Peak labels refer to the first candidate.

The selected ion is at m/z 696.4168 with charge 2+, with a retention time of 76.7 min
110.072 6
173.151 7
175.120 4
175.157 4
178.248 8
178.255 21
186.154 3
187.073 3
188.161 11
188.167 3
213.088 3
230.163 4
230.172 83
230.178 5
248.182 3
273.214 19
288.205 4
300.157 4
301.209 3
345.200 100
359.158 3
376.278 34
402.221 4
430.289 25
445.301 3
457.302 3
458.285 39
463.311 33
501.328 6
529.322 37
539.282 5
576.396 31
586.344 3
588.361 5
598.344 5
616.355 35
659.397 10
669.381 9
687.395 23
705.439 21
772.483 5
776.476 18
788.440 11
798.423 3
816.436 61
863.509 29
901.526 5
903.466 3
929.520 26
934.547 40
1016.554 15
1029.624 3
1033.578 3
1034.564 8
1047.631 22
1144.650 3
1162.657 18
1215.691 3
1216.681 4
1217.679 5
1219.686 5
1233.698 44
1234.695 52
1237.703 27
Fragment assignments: 345.200 b1, 230.172 intact tag, 816.436 b6, 934.547 y7, 458.285 b2, 529.322 b3, 616.355 b4, 376.278 y1, 463.311 y2, 576.396 y3, 863.509 y6, 929.520 b7, 430.289 a2, 687.395 b5, 1047.631 y8, 705.439 y4, 776.476 y5, 1016.554 b8, 788.440 a6, 659.397 a5, 669.381 b5-H2O, 501.328 a3, 588.361 a4, 598.344 b4-H2O, 901.526 a7, 359.158 int(ASAE), 445.301 y2-H2O, 1029.624 y8-H2O, 798.423 b6-H2O
Candidates, best first:
- [TMT6plex]-DIASAELSK[TMT6plex]	very strong, 99%
Elemental formula: C55[13C]8H108N12[15N]2O20; Calculated monoisotopic mass: 1390.8073 Da; Share of listed intensity explained: 70%; Backbone bonds with an ion: 8 of 8; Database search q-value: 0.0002; Taxon: Desulfitobacterium hafniense; Precursor neutral mass: 1390.819 Da

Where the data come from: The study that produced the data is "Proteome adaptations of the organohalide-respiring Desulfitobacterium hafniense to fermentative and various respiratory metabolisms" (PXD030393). organism=Desulfitobacterium hafniense DCB-2. The sample: strain: DCB-2; material: cells; extract: OFF-Gel peptide fraction; fraction: 01. Proteins were cut into peptides with trypsin. For these measurements the instrument was Orbitrap Fusion Lumos and fragmentation was done by HCD.